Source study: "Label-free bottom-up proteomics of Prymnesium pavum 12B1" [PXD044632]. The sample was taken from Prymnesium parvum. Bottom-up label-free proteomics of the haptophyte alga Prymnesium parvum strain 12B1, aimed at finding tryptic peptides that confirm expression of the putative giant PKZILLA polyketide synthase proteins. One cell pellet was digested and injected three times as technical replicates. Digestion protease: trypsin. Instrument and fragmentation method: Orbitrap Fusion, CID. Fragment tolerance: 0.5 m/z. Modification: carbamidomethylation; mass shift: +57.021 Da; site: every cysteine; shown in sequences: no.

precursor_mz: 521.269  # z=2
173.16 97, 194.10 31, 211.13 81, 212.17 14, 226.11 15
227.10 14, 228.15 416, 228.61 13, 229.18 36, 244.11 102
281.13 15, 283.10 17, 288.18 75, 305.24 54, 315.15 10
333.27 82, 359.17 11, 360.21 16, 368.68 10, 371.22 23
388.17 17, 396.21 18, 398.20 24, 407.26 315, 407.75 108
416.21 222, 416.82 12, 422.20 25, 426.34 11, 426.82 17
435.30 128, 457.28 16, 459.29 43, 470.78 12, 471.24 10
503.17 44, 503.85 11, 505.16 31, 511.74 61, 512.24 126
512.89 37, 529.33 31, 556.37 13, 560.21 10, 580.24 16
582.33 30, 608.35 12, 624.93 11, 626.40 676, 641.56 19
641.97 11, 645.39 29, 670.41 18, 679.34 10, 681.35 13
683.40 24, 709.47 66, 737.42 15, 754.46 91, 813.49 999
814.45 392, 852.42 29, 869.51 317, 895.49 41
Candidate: TADQPPVWK, firm, 99%
Elemental formula: C48H72N12O14 | Monoisotopic mass: 1040.5291 Da | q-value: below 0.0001 | Protein match: ABC transporter domain-containing protein (AB1Y20_005877, A0AB34J0P1) | Residues: 313-321 | Species: Prymnesium parvum | Precursor neutral mass: 1040.523 Da | Residues the ladder does not order: T1-A2, P6-V7
Assigned peaks:
| m/z | ion |
|---|---|
| 333.27 | y2 +WK |
| 529.33 | y4 +PV |
| 626.40 | y5 +P |
| 754.46 | y6 +Q |
| 869.51 | y7 +D |
| 435.30 | y7²⁺ |
| 173.16 | b2 +TA |
| 288.18 | b3 +D |
| 416.21 | b4 +Q |
| 709.47 | b7 +PPV |
| 895.49 | b8 +W |
| 852.42 | y7-NH3 |
| 398.20 | b4-H2O |
| 582.33 | a6 |